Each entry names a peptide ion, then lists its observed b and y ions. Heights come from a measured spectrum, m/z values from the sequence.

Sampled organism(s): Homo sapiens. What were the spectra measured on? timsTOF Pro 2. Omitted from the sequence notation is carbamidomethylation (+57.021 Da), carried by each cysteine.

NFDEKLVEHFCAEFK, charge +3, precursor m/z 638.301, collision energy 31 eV
294.181 59 y2
377.146 41 b3
469.713 96 y7^2+
494.261 57 y4
556.772 95 b9^2+
583.769 100 y9^2+
704.358 48 y11^2+
747.367 85 b6
801.360 41 y6
826.393 20 y13^2+
846.436 34 b7
883.896 99 b14^2+
899.927 65 y14^2+
938.419 44 y7
975.478 43 b8

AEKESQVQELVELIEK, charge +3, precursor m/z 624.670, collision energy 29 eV
276.155 55 y2
337.161 55 b6^2+
386.695 59 b7^2+
389.239 83 y3
422.263 100 y7^2+
450.725 52 b8^2+
458.225 79 b4
502.324 77 y4
515.246 71 b9^2+
545.257 51 b5
631.366 51 y5
673.315 53 b6
730.435 78 y6
742.386 69 b13^2+
772.384 32 b7
772.414 22 y13^2+
836.462 35 y14^2+
843.519 47 y7
900.442 40 b8
900.983 28 y15^2+
972.561 39 y8
1029.485 23 b9
1100.620 57 y9
1142.569 16 b10
1199.688 34 y10

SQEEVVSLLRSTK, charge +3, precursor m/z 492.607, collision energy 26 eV
452.285 70 y8^2+
566.340 58 y10^2+
604.378 60 y5
630.862 100 y11^2+
672.320 79 b6
717.462 32 y6
804.494 54 y7
903.562 25 y8
1002.631 44 y9

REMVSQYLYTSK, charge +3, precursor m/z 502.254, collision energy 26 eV
286.151 42 b2
335.193 51 y3
387.705 71 y6^2+
417.191 47 b3
447.711 53 b7^2+
495.251 36 y8^2+
498.256 53 y4
516.260 41 b4
603.292 20 b5
611.340 54 y5
731.350 49 b6
774.403 100 y6
894.414 18 b7
902.462 49 y7
989.494 27 y8
1007.498 28 b8

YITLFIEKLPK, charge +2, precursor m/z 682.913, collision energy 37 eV
244.166 58 y2
277.155 47 b2
357.250 32 y3
378.202 53 b3
485.345 53 y4
491.286 41 b4
614.387 59 y5
638.355 100 b5
727.471 85 y6
751.439 42 b6
874.540 81 y7
987.624 47 y8
1088.671 61 y9
1121.661 29 b9
1201.755 40 y10
1218.713 5 b10

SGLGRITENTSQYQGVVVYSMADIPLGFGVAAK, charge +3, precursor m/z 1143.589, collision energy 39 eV
445.277 82 y5
649.367 38 y7
762.451 35 y8
770.397 24 y15^2+
846.421 66 b16^2+
859.504 100 y9
869.466 30 y17^2+
895.955 70 b17^2+
945.489 73 b18^2+
972.588 36 y10
1027.021 54 b19^2+
1070.537 46 b20^2+
1087.615 42 y11
1136.057 30 b21^2+
1158.652 39 y12
1171.576 64 b22^2+
1285.631 54 b24^2+
1289.692 22 y13
1376.724 12 y14
1390.700 50 b26^2+
1539.788 28 y15
1641.827 38 b32^2+

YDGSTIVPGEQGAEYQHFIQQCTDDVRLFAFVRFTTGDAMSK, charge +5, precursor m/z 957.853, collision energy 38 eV
279.098 18 b2
336.119 21 b3
423.151 26 b4
436.222 44 y4
524.199 28 b5
637.283 100 b6
736.351 40 b7
833.404 25 b8
916.908 26 b17^2+
1019.468 19 b10
1111.013 44 b20^2+
1404.628 23 b14

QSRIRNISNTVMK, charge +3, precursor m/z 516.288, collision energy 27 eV
278.153 63 y2
321.196 26 b5^2+
377.222 40 y3
378.217 89 b6^2+
434.759 60 b7^2+
535.297 61 b9^2+
585.821 59 b10^2+
592.312 49 y5
635.355 75 b11^2+
679.344 31 y6
700.875 72 b12^2+
709.898 100 y12^2+
792.428 28 y7

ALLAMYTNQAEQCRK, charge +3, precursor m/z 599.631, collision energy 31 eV
298.213 51 b3
369.250 25 b4
463.245 13 y3
500.290 14 b5
517.246 18 y8^2+
567.770 25 y9^2+
591.303 31 y4
649.301 38 y10^2+
714.822 52 y11^2+
720.346 8 y5
750.340 100 y12^2+
791.383 22 y6
806.882 67 y13^2+
863.424 20 y14^2+
878.444 20 b8
919.441 10 y7
1006.503 10 b9
1033.484 11 y8
1134.532 12 y9
1297.595 14 y10
1428.636 8 y11

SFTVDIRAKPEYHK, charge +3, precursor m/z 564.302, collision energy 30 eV
336.155 16 b3
447.235 23 y3
550.251 2 b5
558.314 39 b10^2+
571.327 62 y9^2+
628.841 100 y10^2+
663.335 24 b6
673.330 45 y5
678.375 46 y11^2+
728.899 59 y12^2+
772.896 28 b13^2+
802.433 17 y13^2+
872.462 15 y7
1256.675 28 y10

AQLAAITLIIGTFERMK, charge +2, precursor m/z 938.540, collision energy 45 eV
200.103 100 b2
313.187 82 b3
384.224 62 b4
434.254 48 y3
455.261 86 b5
563.297 74 y4
568.345 53 b6
669.393 55 b7
710.365 43 y5
782.477 76 b8
811.413 35 y6
868.435 41 y7
895.561 29 b9
981.519 49 y8
1008.645 24 b10
1094.603 45 y9
1207.687 35 y10
1308.734 43 y11
1421.818 27 y12
1492.856 14 y13
1598.927 39 b15

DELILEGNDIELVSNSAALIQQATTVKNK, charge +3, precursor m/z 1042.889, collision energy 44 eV
245.077 32 b2
358.161 72 b3
445.259 44 y8^2+
471.245 100 b4
584.329 68 b5
589.367 3 y5
622.372 25 y11^2+
690.414 17 y6
713.372 49 b6
770.393 26 b7
837.463 24 y16^2+
884.436 28 b8
886.997 34 y17^2+
889.510 12 y8
943.539 42 y18^2+
999.463 29 b9
1008.060 56 y19^2+
1017.569 18 y9
1064.602 25 y20^2+
1179.137 14 y22^2+
1207.648 40 y23^2+
1241.590 19 b11
1243.737 30 y11
1272.169 55 y24^2+
1314.774 15 y12
1328.711 50 y25^2+
1385.253 44 y26^2+
1385.811 13 y13
1433.756 11 b27^2+
1453.742 10 b13

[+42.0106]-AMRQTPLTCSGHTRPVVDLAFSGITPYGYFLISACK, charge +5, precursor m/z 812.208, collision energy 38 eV
307.143 53 y2
378.181 83 y3
465.213 78 y4
578.297 56 y5
611.302 90 y10^2+
630.303 43 b5
659.829 55 y11^2+
691.381 41 y6
710.352 55 y12^2+
795.405 79 y14^2+
838.449 100 y7
840.440 76 b7
941.487 61 b8
1001.512 54 y8
1004.516 34 y18^2+
1025.501 78 b18^2+
1058.534 46 y9
1117.562 53 b20^2+
1191.096 57 b21^2+
1221.597 34 y10
1263.123 81 b23^2+
1318.650 32 y11
1319.665 65 b24^2+
1370.189 65 b25^2+
1419.698 6 y12

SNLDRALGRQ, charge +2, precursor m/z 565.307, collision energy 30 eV
360.199 72 y3
473.283 94 y4
544.320 62 y5
586.294 84 b5
657.331 66 b6
770.416 32 b7
815.448 55 y7
827.437 100 b8
983.538 82 b9
1042.575 32 y9